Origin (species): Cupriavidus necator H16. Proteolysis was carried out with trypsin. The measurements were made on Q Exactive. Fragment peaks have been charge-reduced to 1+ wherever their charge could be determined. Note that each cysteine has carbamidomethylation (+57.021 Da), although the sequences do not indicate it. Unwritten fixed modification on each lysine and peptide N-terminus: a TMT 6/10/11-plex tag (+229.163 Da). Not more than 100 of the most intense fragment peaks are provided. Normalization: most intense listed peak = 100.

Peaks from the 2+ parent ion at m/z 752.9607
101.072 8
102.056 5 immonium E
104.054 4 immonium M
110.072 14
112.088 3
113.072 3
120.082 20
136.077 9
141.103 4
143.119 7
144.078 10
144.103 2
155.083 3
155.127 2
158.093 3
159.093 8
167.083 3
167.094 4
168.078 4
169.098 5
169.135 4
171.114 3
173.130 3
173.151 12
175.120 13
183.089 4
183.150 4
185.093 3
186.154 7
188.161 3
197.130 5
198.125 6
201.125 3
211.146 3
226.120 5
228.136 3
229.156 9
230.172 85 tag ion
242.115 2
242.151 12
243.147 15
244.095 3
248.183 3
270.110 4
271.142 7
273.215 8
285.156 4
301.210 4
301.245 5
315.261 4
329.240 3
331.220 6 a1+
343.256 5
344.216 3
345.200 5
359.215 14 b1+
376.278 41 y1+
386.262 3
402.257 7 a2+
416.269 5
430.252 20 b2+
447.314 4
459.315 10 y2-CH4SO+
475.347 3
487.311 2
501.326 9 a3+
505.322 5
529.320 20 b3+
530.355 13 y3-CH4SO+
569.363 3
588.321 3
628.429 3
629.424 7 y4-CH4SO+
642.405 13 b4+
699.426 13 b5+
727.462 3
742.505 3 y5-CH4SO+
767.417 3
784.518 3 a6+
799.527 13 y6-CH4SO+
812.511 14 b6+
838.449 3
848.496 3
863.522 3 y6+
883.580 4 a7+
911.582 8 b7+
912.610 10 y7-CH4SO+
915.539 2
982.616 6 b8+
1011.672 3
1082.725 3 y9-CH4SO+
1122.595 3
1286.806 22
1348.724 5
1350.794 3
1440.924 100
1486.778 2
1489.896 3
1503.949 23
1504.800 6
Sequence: EAVLGLVAM(ox)K
Conf.: 0.99
Calculated monoisotopic mass: 1503.9100 Da
Intensity explained: 40%
Backbone bonds with an ion: 9 of 9
Protein: Dihydrolipoyllysine-residue succinyltransferase component of 2-oxoglutarate dehydrogenase complex (sucB, P52993)
Location: 394-403
Species: Cupriavidus necator
Observed mass: 1503.907 Da